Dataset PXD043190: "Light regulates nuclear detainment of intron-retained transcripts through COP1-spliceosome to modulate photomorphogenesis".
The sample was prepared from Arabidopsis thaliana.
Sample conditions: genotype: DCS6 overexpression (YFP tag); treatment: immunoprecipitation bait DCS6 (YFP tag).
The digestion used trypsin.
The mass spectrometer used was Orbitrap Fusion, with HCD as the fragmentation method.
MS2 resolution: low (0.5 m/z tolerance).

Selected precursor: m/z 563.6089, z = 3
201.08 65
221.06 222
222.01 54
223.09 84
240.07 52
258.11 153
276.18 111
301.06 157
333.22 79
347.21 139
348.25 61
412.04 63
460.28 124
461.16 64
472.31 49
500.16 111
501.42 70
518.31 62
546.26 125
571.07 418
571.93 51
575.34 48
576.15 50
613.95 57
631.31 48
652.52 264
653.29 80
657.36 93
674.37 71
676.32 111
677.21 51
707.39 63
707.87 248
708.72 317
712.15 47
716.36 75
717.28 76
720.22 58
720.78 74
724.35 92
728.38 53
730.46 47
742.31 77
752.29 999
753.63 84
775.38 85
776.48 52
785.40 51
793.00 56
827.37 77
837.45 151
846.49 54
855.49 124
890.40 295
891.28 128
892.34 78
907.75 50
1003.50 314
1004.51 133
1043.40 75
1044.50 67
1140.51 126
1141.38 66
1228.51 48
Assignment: DAAQYHIDVTDIAEK (confident)
Elemental formula: C73H113N19O27; Calculated mass: 1687.8053 Da; Error: -0.3 ppm; Order not fixed by the main ion series: D1-A2, E14-K15
Annotated peaks:
201.08 65 ?
221.06 222 ?
222.01 54 ?
223.09 84 ?
240.07 52 b3-H2O
258.11 153 b3
276.18 111 y2
301.06 157 ?
333.22 79 ?
347.21 139 y3
348.25 61 ?
412.04 63 ?
460.28 124 y4
461.16 64 ?
472.31 49 ?
500.16 111 ?
501.42 70 ?
518.31 62 ?
546.26 125 ?
571.07 418 y10²⁺
571.93 51 ?
575.34 48 y5
576.15 50 ?
613.95 57 ?
631.31 48 ?
652.52 264 y11²⁺
653.29 80 ?
657.36 93 ?
674.37 71 ?
676.32 111 y6
677.21 51 y6 M+1
707.39 63 ?
707.87 248 ?
708.72 317 ?
712.15 47 ?
716.36 75 y12²⁺
717.28 76 ?
720.22 58 ?
720.78 74 ?
724.35 92 ?
728.38 53 ?
730.46 47 ?
742.31 77 ?
752.29 999 y13²⁺
753.63 84 ?
775.38 85 y7
776.48 52 y7 M+1
785.40 51 ?
793.00 56 ?
827.37 77 ?
837.45 151 ?
846.49 54 ?
855.49 124 ?
890.40 295 y8
891.28 128 y8 M+1
892.34 78 ?
907.75 50 ?
1003.50 314 y9
1004.51 133 y9 M+1
1043.40 75 ?
1044.50 67 ?
1140.51 126 y10
1141.38 66 y10 M+1
1228.51 48 ?